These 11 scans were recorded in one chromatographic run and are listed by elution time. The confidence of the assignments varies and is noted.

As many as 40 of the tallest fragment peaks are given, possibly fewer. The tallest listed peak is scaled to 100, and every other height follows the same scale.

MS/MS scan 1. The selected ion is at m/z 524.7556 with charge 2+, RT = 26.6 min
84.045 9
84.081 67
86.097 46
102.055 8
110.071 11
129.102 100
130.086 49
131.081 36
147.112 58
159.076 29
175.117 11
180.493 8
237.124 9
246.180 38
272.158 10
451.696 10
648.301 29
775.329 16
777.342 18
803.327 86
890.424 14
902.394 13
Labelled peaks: {"147.112": "y1", "246.180": "y2", "648.301": "y5", "777.342": "y6", "890.424": "y7", "159.076": "b2", "272.158": "b3", "803.327": "b7", "902.394": "b8", "451.696": "b8++", "129.102": "y1-H2O", "130.086": "y1-NH3", "131.081": "a2", "775.329": "a7", "84.045": "immonium E-H2O", "84.081": "immonium K-NH3", "86.097": "immonium L/I", "102.055": "immonium E", "110.071": "immonium H"}
First choice: SALEHNEVK + a sodium ion in place of a proton (+21.982 Da) (site open), probability 0.90

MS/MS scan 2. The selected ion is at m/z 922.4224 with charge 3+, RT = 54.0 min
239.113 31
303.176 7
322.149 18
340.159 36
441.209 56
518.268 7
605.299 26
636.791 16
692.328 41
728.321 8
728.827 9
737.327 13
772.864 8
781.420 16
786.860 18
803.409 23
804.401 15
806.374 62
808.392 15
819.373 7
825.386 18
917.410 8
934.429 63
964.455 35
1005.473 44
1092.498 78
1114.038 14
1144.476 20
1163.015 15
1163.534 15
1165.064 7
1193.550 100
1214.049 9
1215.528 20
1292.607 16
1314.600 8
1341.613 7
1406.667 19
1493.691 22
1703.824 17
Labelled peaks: {"303.176": "y2", "518.268": "y4", "605.299": "y5", "692.328": "y6", "806.374": "y7", "934.429": "y8", "1005.473": "y9", "1092.498": "y10", "1193.550": "y11", "1292.607": "y12", "1406.667": "y13", "1493.691": "y14", "1703.824": "y16", "1163.015": "y21++", "340.159": "b3", "441.209": "b4", "808.392": "b7", "636.791": "b11++", "737.327": "b13++", "786.860": "b14++", "917.410": "y8-NH3", "1114.038": "y21-H3PO4++", "322.149": "b3-H2O", "964.455": "b9-H3PO4", "1341.613": "b12-H2O", "728.321": "b13-H2O++", "239.113": "internal TH", "728.827": "b13-H2O++ 13C"}
First choice: TTHTPNRSS[+79.9663]PLSNVTSAQNSSSQQR, probability 0.75 / TTHTPNRS[+79.9663]SPLSNVTSAQNSSSQQR, probability 0.20
Localization is not certain.

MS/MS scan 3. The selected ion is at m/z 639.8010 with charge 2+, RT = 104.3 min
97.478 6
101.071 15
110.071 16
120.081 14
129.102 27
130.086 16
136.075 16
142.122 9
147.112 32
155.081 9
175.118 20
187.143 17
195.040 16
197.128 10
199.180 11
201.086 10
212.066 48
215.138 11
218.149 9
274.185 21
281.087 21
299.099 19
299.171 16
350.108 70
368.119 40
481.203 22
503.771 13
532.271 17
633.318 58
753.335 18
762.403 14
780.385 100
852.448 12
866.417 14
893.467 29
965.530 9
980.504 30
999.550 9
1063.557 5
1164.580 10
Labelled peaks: {"175.118": "y1", "274.185": "y2", "532.271": "y4", "633.318": "y5", "780.385": "y6", "893.467": "y7", "980.504": "y8", "212.066": "b2", "299.099": "b3", "195.040": "b2-NH3", "281.087": "b3-H2O", "368.119": "b4-H2O", "481.203": "b5-H2O", "120.081": "immonium F"}
First choice: N[-17.0265]NSSLFTEEVR, probability 0.35 / NN[-17.0265]SSLFTEEVR, probability 0.35
Localization is not certain.

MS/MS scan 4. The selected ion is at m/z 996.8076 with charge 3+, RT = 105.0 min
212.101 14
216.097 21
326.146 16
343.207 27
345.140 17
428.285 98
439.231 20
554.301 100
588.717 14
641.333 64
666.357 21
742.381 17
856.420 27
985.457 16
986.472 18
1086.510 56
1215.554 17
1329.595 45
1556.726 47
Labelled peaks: {"343.207": "y3", "554.301": "y5", "641.333": "y6", "742.381": "y7", "856.420": "y8", "985.457": "y9", "1086.510": "y10", "1215.554": "y11", "1329.595": "y12", "1556.726": "y15", "439.231": "b4", "666.357": "b6", "212.101": "internal PN", "216.097": "internal NT", "326.146": "internal PNN", "345.140": "internal NET"}
First choice: NLPNNISTTGGNTFGGLNETENTSPNPAR isolated at M+1, probability 0.85

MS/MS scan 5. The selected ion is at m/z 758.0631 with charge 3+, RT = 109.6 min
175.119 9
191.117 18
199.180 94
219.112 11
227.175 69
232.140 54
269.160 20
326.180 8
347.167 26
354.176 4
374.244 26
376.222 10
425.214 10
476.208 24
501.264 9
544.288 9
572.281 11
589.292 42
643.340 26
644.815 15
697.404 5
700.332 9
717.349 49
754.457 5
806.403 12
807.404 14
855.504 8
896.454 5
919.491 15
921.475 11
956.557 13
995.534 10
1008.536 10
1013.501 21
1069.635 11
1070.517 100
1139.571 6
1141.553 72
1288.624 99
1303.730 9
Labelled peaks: {"376.222": "y4", "1008.536": "y10", "1139.571": "y11", "995.534": "b9", "921.475": "y18-NH3++"}
First choice: KFHQAGINVHMLTGDFVGTAK isolated at M+1, probability 0.60

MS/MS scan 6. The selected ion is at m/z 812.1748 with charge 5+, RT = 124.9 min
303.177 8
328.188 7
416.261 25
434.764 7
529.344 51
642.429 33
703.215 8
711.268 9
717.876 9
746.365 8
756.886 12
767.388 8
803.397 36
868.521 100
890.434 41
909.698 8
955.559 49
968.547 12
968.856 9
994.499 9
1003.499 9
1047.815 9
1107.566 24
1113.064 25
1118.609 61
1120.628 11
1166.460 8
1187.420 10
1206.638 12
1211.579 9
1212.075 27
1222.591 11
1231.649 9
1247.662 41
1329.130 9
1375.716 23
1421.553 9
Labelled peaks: {"416.261": "y3", "529.344": "y4", "642.429": "y5", "868.521": "y7", "434.764": "y7++", "955.559": "y8", "1118.609": "y9", "1247.662": "y10", "1375.716": "y11", "756.886": "y12++", "1211.579": "y19++", "328.188": "b3", "1212.075": "y19++ 13C"}
First choice: LVDDDENNPSHYPHPYEYEIDHQEYSPEILQIR isolated at M+2, probability 0.85

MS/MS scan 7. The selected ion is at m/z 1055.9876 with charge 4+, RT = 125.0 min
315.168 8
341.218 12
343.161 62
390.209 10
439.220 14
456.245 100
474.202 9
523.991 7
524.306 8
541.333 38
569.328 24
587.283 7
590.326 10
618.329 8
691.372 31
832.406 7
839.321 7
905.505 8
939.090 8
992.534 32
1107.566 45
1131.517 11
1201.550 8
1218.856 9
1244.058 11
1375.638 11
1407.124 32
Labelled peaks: {"390.209": "y3", "590.326": "y5", "691.372": "y6", "905.505": "y8", "992.534": "y9", "1107.566": "y10", "618.329": "y11++", "1407.124": "y25++", "341.218": "b3", "456.245": "b4", "569.328": "b5", "439.220": "b4-NH3", "541.333": "a5", "315.168": "internal INS", "343.161": "internal LND", "474.202": "internal NDIM"}
First choice: LLNDIMETSFNEPNDSHINSM[+15.9949]SSYNDKDSTLTSISQR isolated at M+1, probability 0.80

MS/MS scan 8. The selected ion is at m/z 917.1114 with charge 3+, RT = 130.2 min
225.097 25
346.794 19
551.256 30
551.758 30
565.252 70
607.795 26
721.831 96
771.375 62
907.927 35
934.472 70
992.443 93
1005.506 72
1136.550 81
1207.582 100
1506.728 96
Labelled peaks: {"934.472": "y8", "1005.506": "y9", "1136.550": "y10", "1207.582": "y11", "1506.728": "y14", "992.443": "b9", "565.252": "b10++", "721.831": "b13++", "771.375": "b14++", "907.927": "b17++", "225.097": "internal SH"}
First choice: GVDRESYANHLAEVAMATYGLSHTR isolated at M+1, probability 0.90

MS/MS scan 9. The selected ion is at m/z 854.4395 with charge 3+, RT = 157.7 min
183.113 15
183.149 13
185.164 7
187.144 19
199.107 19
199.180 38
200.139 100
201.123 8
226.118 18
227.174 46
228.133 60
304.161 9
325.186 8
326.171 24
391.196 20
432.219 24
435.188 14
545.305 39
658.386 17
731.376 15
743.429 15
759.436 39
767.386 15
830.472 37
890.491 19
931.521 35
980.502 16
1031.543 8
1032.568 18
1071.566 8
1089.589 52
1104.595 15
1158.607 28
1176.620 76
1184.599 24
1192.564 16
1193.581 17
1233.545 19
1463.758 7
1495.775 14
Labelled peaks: {"304.161": "y2", "432.219": "y3", "545.305": "y4", "658.386": "y5", "759.436": "y6", "830.472": "y7", "931.521": "y8", "1032.568": "y9", "1089.589": "y10", "1176.620": "y11", "1463.758": "y14", "228.133": "b2", "391.196": "b3", "1158.607": "y11-H2O", "200.139": "a2", "183.113": "internal SL-H2O", "199.180": "internal LL-CO", "201.123": "internal SL", "227.174": "internal LL", "435.188": "internal YGVD"}
First choice: NIYGVDSFSLTSVSGTTATLLQER isolated at M+2, probability 0.99

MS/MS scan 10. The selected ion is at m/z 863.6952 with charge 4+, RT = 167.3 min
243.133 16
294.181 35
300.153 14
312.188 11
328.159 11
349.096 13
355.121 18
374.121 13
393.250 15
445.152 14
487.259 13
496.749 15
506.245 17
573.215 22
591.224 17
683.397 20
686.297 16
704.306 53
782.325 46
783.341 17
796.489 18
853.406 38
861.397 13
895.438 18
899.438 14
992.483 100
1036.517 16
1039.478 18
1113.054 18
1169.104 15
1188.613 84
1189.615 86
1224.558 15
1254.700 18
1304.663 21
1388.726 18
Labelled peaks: {"506.245": "y4", "895.438": "y7", "992.483": "y8", "496.749": "y8++", "1188.613": "y10", "1388.726": "y12", "1169.104": "y21++", "243.133": "b2", "591.224": "b5", "704.306": "b6", "374.121": "b3-H2O", "445.152": "b4-H2O", "573.215": "b5-H2O", "686.297": "b6-H2O", "294.181": "internal PVP", "312.188": "internal PIT", "328.159": "internal VNN", "349.096": "internal C[+45.9877]AQ", "1189.615": "y10 13C"}
First choice: ELC[+45.9877]AQLPITVLVNNVGQSHSIPVPFLETEEK isolated at M+1, probability 0.55 / ELC[+45.9877]AQLPITVLVN[+0.9840]NVGQSHSIPVPFLETEEK, probability 0.20 / ELC[+45.9877]AQLPITVLVNN[+0.9840]VGQSHSIPVPFLETEEK, probability 0.15
A deamidated peptide is hard to tell from a heavier isotope of the unmodified one.

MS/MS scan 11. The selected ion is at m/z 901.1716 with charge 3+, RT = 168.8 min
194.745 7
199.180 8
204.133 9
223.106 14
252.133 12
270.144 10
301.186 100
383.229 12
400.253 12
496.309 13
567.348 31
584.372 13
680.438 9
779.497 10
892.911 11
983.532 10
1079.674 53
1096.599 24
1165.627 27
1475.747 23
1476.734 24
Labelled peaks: {"204.133": "y2", "301.186": "y3", "400.253": "y4", "584.372": "y6", "1079.674": "y11", "983.532": "b8", "1096.599": "b9", "1475.747": "b12", "383.229": "y4-NH3", "496.309": "y5-NH3", "567.348": "y6-NH3", "680.438": "y7-NH3", "1165.627": "b10-H2O", "252.133": "internal PAT-H2O", "270.144": "internal PAT"}
First choice: TTILHNW[+3.9949]LLSYEFPATLIALVPGK, probability 0.35

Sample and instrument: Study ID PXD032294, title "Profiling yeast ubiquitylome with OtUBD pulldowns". The origin of the sample is Saccharomyces cerevisiae. Experimental condition: material: whole cell lysate, affinity pulldown eluate; medium: YPD; time: mid-exponential phase. Peptides were produced with trypsin as the protease. Spectrometer: Q Exactive.